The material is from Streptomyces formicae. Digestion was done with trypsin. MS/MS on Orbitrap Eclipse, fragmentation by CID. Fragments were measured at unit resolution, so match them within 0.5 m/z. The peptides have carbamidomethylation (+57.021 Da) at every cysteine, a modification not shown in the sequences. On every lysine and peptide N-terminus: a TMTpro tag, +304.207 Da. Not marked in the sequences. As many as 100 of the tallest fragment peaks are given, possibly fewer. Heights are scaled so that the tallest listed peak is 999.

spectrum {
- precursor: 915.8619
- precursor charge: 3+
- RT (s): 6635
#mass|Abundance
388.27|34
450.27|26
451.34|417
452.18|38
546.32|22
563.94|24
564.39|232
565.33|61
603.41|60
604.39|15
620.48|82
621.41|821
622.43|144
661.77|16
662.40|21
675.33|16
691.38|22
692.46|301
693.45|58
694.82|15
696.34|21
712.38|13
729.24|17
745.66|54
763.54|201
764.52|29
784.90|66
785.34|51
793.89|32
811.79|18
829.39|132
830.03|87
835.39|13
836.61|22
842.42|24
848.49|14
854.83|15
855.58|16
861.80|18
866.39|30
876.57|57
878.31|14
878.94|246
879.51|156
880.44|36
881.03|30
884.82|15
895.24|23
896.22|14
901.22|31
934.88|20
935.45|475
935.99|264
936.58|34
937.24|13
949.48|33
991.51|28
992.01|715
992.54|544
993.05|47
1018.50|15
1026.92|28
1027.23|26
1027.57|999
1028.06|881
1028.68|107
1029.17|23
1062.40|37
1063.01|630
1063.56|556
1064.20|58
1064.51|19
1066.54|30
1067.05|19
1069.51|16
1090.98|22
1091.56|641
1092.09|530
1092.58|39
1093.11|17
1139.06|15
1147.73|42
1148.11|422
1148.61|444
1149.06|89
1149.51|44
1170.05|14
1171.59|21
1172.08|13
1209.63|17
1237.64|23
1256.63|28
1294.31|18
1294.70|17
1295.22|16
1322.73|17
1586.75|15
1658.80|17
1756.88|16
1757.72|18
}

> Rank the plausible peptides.
SIDSGANPYLTYAVLLAAGLK - 0.99

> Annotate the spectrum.
* 1027.57 = b_17++
* 621.41 = y_3
* 1091.56 = b_19++
* 1063.01 = b_18++
* 992.54 = b_16++
* 935.45 = b_15++
* 1148.61 = b_20++
* 451.34 = y_1
* 692.46 = y_4
* 878.94 = b_14++
* 564.39 = y_2
* 763.54 = y_5
* 622.43 = y_3 isotope
* 829.39 = b_13++
* 620.48 = b_3
* 784.90 = b_12-H2O++
* 565.33 = y_2 isotope
* 603.41 = y_3-H2O
* 693.45 = y_4 isotope
* 876.57 = y_6
* 452.18 = y_1 isotope
* 949.48 = b_7
* 793.89 = b_12++
* 991.51 = y_16++
* 546.32 = y_2-H2O
* 1757.72 = b_14 isotope
* 1756.88 = b_14
* 604.39 = y_3-H2O isotope

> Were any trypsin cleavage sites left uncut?
No.

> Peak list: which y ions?
y1, y2, y3, y4, y5, y6 and y16.

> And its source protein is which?
Glutamine synthetase type I (KY5_2234c, A0A291Q6M2), residues 392 to 412.